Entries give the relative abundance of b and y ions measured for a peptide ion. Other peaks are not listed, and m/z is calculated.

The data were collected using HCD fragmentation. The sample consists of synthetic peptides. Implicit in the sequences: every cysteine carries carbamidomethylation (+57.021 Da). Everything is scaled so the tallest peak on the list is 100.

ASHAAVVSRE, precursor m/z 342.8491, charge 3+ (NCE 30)
(148.0604,4) y(1)
(296.1353,21) b(3)
(304.1616,3) y(2)
(367.1725,39) b(4)
(391.1936,100) y(3)
(438.2096,55) b(5)
(490.2620,73) y(4)
(537.2780,17) b(6)
(589.3304,5) y(5)
(660.3675,3) y(6)
(731.4046,7) y(7)

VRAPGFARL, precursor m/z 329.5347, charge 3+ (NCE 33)
(128.5920,1) b(2) 2+
(132.1019,2) y(1)
(164.1106,3) b(3) 2+
(180.1237,1) y(3) 2+
(212.6370,1) b(4) 2+
(241.1477,1) b(5) 2+
(253.6579,3) y(4) 2+
(256.1768,57) b(2)
(288.2030,12) y(2)
(327.2139,83) b(3)
(330.6950,2) y(6) 2+
(359.2401,100) y(3)
(424.2667,1) b(4)
(444.2641,10) y(8) 2+
(481.2881,72) b(5)
(506.3085,38) y(4)
(563.3300,47) y(5)
(628.3566,2) b(6)
(660.3828,3) y(6)
(731.4199,1) y(7)

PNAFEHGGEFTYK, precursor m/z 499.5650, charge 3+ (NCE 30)
(147.1128,82) y(1)
(212.1030,43) b(2)
(283.1401,17) b(3)
(310.1761,23) y(2)
(348.6586,23) b(6) 2+
(377.1694,8) b(7) 2+
(411.2238,12) y(3)
(469.7220,33) y(8) 2+
(558.2922,9) y(4)
(559.2511,17) b(5)
(594.2595,8) b(11) 2+
(607.7775,34) y(10) 2+
(643.2960,75) y(11) 2+
(700.3175,100) y(12) 2+
(744.3563,14) y(6)
(753.3315,17) b(7)
(801.3777,58) y(7)
(938.4366,22) y(8)
(1067.4792,10) y(9)
(1187.5116,9) b(11)

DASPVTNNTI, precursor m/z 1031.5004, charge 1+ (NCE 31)
(187.0713,8) b(2)
(233.1496,12) y(2)
(274.1034,28) b(3)
(347.1925,21) y(3)
(371.1561,43) b(4)
(461.2354,12) y(4)
(470.2245,36) b(5)
(562.2831,34) y(5)
(571.2722,24) b(6)
(758.4043,100) y(7)
(845.4363,17) y(8)

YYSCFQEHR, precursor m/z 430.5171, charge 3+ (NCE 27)
(156.5926,1) y(2) 2+
(175.1190,19) y(1)
(221.1139,1) y(3) 2+
(285.1432,1) y(4) 2+
(312.1779,29) y(2)
(327.1339,9) b(2)
(358.6774,8) y(5) 2+
(414.1660,1) b(3)
(438.6927,36) y(6) 2+
(441.2205,27) y(3)
(482.2087,100) y(7) 2+
(563.7404,38) y(8) 2+
(569.2791,36) y(4)
(574.1966,1) b(4)
(716.3475,58) y(5)
(876.3781,11) y(6)
(963.4101,8) y(7)

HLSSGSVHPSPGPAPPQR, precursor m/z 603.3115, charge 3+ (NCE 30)
(251.1503,59) b(2)
(403.2012,62) b(8) 2+
(410.2272,68) y(8) 2+
(495.2436,44) b(10) 2+
(722.3944,25) y(7)
(779.3920,100) y(16) 2+
(805.3951,45) b(8)
(819.4471,58) y(8)
(835.9341,24) y(17) 2+
(1003.5320,56) y(10)

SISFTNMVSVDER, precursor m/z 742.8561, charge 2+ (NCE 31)
(175.1190,15) y(1)
(201.1234,50) b(2)
(288.1554,25) b(3)
(304.1616,66) y(2)
(418.2025,3) y(7) 2+
(419.1885,20) y(3)
(435.2238,1) b(4)
(518.2569,17) y(4)
(525.7479,1) y(9) 2+
(536.2715,4) b(5)
(605.2889,100) y(5)
(642.7981,1) y(11) 2+
(650.3144,1) b(6)
(704.3574,83) y(6)
(781.3549,4) b(7)
(835.3978,46) y(7)
(949.4407,72) y(8)
(1050.4884,83) y(9)
(1197.5569,29) y(10)
(1284.5889,78) y(11)